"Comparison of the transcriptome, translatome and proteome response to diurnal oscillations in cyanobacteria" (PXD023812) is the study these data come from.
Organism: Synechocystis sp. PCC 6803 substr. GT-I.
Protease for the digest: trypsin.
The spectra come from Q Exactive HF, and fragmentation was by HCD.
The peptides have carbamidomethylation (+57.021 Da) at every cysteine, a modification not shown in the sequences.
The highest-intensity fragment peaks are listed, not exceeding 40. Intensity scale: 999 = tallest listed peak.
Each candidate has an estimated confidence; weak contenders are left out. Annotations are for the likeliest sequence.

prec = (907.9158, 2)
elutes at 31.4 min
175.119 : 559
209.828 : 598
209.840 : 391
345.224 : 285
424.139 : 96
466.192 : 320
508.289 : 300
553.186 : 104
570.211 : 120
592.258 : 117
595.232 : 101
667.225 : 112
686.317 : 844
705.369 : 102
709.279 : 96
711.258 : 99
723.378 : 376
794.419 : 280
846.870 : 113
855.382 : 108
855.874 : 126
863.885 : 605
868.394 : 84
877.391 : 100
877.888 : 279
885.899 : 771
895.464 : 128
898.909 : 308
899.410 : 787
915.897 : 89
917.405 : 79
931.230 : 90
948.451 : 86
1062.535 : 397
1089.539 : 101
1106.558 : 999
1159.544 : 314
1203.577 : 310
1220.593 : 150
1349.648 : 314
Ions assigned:
mz,ion
175.119,y1
345.224,y3
508.289,y4
723.378,y6
794.419,y7
895.464,y8
1106.558,y10
1220.593,y11
1349.648,y12
466.192,b4
595.232,b5
709.279,b6
705.369,y6-H2O
1089.539,y10-NH3
1203.577,y11-NH3
898.909,precursor-H2O++
899.410,precursor-NH3++
Best match: LNTDENPNTASQYGIR and a sodium ion in place of a proton (+21.982 Da), position not fixed by the fragments (highly likely, 90%)
Protein: Thioredoxin (trxA, P52231)
Location: 58-73
Observed mass: 1813.817 Da